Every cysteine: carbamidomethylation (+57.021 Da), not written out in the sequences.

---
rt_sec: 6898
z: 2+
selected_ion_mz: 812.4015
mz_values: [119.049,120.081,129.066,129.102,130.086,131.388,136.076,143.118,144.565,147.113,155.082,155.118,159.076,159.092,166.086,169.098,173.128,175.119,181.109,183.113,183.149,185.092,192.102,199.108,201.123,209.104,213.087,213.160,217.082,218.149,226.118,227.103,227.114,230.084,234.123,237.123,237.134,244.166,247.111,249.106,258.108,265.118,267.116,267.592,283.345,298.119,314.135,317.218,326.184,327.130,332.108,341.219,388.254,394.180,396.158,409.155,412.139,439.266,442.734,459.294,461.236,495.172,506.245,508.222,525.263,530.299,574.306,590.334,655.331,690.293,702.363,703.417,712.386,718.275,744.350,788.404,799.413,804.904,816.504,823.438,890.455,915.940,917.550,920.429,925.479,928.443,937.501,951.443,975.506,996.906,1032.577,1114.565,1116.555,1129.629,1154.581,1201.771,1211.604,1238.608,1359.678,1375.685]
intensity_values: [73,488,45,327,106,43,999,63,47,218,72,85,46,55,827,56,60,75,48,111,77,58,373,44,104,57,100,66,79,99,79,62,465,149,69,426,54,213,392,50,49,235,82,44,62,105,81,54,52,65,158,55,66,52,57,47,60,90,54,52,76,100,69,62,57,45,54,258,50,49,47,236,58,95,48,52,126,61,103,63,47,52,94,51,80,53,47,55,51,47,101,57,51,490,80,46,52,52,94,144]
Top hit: YTDDPDTLIMAAGLK (99%)
Elemental formula: C71H114N16O25S; Source protein: Cullin-9 (LOC127361208, A0A8P4KH06); Stretches of unproven order: Y1-T2, G13-L14
Peak identities: 129.10 (y1-H2O) | 130.09 (y1-NH3) | 136.08 (imm. Y) | 147.11 (y1) | 237.12 (a2) | 247.11 (b2-H2O) | 265.12 (b2) | 314.14 (internal-PDT) | 317.22 (y3) | 332.11 (internal-TDD) | 388.25 (y4) | 459.29 (y5) | 495.17 (b4) | 590.33 (y6) | 703.42 (y7) | 816.50 (y8) | 917.55 (y9) | 1032.58 (y10) | 1129.63 (y11) | 1359.68 (y13)

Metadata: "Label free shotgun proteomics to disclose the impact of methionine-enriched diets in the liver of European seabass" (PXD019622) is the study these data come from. The sample was sourced from Dicentrarchus labrax. The proteins were cleaved with trypsin. Note that the instrument was Q Exactive.